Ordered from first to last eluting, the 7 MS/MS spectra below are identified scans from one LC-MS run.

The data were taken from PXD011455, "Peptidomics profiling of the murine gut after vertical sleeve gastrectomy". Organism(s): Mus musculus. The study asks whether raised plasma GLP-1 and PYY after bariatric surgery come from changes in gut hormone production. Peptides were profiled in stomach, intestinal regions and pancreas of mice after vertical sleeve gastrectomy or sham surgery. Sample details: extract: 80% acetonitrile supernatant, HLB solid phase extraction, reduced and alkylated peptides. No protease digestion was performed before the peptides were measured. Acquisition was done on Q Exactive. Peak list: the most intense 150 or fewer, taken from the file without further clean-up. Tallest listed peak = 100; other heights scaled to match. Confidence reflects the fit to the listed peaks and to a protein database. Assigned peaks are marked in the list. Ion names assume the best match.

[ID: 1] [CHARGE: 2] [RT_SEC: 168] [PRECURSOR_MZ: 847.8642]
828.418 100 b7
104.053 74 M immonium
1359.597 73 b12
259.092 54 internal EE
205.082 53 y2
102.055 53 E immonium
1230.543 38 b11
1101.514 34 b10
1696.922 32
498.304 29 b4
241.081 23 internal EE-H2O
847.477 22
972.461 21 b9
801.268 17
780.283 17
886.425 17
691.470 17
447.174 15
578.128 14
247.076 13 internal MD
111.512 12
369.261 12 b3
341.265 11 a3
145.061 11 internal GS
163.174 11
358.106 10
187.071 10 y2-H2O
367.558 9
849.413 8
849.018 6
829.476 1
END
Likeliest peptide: RVIENTDGSEEEMDA
Reliability: near certain, 99%
Molecular formula: C66H107N19O31S
Bonds covered: 8 of 14
Protein match: Myosin-11 (Myh11, O08638)
Observed mass: 1693.714 Da
Order not shown by the fragments: R1-I3, N5-D7, G8-S9, D14-A15

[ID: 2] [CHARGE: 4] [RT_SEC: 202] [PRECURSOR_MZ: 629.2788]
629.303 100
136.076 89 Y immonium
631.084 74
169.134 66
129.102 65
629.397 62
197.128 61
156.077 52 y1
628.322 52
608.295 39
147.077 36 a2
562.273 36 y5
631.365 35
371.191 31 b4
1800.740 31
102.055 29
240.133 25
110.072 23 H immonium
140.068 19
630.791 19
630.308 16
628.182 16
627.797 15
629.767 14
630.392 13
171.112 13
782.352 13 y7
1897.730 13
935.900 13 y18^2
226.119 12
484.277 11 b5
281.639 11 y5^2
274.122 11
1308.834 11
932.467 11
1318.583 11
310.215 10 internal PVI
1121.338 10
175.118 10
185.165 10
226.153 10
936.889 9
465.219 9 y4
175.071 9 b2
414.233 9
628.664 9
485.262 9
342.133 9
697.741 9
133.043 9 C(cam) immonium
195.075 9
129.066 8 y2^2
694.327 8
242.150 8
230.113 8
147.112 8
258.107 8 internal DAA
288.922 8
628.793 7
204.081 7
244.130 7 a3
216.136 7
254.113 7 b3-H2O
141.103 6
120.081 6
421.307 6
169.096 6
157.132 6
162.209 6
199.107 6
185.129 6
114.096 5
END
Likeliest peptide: SSPVIC(cam)AGGQDRC(cam)SDAAGYPHATH
Reliability: very likely, 90%
Molecular formula: C102H156N34O37S2
Bonds covered: 9 of 23
Protein match: Poly(rC)-binding protein 1 (Pcbp1, P60335)
Observed mass: 2513.086 Da
Order not shown by the fragments: P3-V4, A7-A17, G18-Y19, H21-A22

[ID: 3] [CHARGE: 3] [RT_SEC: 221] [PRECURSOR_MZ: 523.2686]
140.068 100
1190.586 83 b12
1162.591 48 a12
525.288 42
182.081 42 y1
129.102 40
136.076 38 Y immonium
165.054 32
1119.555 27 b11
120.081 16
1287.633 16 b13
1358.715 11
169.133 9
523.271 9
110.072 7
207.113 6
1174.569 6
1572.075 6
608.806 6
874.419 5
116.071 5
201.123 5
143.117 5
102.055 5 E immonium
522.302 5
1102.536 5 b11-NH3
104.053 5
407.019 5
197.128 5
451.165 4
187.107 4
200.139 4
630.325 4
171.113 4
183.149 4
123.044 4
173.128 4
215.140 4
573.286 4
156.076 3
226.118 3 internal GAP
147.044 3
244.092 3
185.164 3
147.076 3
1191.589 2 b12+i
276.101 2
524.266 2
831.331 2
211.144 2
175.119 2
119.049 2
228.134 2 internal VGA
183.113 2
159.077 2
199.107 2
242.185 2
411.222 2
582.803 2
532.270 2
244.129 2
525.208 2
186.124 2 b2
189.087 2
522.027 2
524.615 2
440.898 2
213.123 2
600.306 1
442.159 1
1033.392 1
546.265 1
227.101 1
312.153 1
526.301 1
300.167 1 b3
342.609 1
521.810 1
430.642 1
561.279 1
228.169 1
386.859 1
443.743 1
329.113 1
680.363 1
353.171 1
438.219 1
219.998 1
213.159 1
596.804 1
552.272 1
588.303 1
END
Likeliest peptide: KGNYSERVGAGAPVY
Reliability: very likely, 90%
Molecular formula: C69H106N20O22
Bonds covered: 6 of 14
Observed mass: 1566.784 Da
Order not shown by the fragments: K1-G2, Y4-G11

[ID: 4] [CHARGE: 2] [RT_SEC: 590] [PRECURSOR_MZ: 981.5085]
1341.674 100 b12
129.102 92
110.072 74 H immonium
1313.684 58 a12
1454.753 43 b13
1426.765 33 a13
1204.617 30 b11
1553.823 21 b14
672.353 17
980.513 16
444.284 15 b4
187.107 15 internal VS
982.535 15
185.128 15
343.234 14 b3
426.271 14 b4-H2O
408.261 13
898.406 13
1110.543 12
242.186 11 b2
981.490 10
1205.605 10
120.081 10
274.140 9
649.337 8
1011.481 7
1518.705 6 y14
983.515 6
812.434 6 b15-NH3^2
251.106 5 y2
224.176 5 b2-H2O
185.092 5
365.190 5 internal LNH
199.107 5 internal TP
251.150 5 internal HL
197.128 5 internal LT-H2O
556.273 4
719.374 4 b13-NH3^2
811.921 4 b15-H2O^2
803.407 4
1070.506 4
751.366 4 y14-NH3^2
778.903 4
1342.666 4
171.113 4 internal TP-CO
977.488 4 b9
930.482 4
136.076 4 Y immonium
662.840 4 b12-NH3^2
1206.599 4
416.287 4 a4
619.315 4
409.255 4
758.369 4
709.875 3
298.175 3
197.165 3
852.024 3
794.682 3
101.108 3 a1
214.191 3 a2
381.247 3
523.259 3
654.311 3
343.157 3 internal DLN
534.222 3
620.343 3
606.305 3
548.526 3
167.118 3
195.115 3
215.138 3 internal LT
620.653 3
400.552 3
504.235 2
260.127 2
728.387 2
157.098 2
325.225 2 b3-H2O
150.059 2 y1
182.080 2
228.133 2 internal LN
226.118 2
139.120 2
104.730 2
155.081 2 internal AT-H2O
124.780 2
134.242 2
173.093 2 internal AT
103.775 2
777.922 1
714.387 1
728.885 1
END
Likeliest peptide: KLTTPTYGDLNHLVSATM
Reliability: near certain, 99%
Molecular formula: C86H140N22O28S
Bonds covered: 10 of 17
Observed mass: 1961.002 Da
Order not shown by the fragments: K1-L2, P5-D9, L10-N11, S15-A16

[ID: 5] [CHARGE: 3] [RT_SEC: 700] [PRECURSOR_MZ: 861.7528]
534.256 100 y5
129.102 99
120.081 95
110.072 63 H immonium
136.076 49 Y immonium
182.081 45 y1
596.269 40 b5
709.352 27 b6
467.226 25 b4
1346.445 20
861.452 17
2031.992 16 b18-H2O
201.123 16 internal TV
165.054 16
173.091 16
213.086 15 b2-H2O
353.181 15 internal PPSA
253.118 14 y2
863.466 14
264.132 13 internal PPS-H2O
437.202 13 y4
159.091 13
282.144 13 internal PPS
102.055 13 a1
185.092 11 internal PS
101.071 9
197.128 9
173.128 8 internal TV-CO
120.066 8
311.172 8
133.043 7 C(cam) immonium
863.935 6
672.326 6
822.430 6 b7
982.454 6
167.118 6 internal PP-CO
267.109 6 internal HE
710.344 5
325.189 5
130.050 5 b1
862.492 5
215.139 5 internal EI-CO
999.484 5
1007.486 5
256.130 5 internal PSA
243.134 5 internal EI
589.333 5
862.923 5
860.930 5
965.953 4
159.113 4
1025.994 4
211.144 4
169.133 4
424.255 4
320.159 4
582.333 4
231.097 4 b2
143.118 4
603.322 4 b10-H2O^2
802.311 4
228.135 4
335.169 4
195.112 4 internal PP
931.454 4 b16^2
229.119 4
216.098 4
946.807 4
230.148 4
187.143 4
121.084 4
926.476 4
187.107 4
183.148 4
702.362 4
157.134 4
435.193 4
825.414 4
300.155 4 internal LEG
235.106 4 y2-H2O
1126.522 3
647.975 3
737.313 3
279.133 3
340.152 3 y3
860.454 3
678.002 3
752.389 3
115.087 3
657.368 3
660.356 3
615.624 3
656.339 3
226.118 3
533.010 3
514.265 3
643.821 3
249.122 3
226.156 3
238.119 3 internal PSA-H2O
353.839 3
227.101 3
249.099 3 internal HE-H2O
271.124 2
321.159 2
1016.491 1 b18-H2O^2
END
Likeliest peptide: (ac)-STVHEILC(cam)KLSLEGDHSTPPSAY
Reliability: near certain, 99%
Molecular formula: C112H175N29O39S
Bonds covered: 12 of 22
Protein match: Annexin A2 (Anxa2, P07356)
Observed mass: 2582.237 Da
Order not shown by the fragments: V3-H4, C8-H16, S17-T18

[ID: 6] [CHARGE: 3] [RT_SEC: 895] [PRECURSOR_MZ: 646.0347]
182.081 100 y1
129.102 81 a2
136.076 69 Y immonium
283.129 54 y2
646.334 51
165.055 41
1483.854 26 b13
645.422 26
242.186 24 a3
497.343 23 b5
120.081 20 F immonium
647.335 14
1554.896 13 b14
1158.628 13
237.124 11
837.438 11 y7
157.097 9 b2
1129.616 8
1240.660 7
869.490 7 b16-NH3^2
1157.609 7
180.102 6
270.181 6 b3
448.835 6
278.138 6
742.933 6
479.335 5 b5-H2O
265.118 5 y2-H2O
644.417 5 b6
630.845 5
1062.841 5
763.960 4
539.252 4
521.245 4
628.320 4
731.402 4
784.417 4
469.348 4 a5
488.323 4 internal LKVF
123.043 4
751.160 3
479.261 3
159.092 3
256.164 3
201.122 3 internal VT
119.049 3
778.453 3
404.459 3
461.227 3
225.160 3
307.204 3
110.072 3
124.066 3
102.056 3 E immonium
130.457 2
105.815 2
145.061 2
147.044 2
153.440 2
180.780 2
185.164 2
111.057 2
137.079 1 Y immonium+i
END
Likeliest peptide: GVLKVFLENVIRDAVTY
Reliability: near certain, 99%
Molecular formula: C90H146N22O25
Bonds covered: 9 of 16
Observed mass: 1935.082 Da
Order not shown by the fragments: G1-V2, K4-V5, L7-V10, I11-D13

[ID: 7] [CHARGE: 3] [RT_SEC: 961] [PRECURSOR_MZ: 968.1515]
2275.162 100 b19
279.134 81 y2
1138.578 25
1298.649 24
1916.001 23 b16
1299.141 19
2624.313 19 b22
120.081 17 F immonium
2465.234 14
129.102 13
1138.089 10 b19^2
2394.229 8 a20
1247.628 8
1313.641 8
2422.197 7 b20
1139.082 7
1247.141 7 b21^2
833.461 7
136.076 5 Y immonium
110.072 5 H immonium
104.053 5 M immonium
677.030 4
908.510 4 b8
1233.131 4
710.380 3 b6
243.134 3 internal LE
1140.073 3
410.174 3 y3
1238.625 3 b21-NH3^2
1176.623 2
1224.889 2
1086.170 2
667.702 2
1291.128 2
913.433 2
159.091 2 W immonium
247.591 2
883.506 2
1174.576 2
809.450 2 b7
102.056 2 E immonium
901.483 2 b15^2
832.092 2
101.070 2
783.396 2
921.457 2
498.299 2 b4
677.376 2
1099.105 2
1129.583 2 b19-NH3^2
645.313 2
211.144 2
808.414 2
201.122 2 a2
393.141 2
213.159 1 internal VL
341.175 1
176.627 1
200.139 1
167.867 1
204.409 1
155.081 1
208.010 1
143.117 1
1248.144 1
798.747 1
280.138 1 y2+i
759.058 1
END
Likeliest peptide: DLLRPDVVLETAWRHNIMDFAMPY
Reliability: very likely, 90%
Molecular formula: C132H200N34O36S2
Bonds covered: 10 of 23
Observed mass: 2901.433 Da
Order not shown by the fragments: D1-R4, P5-D6, L9-H15, I17-D19, P23-Y24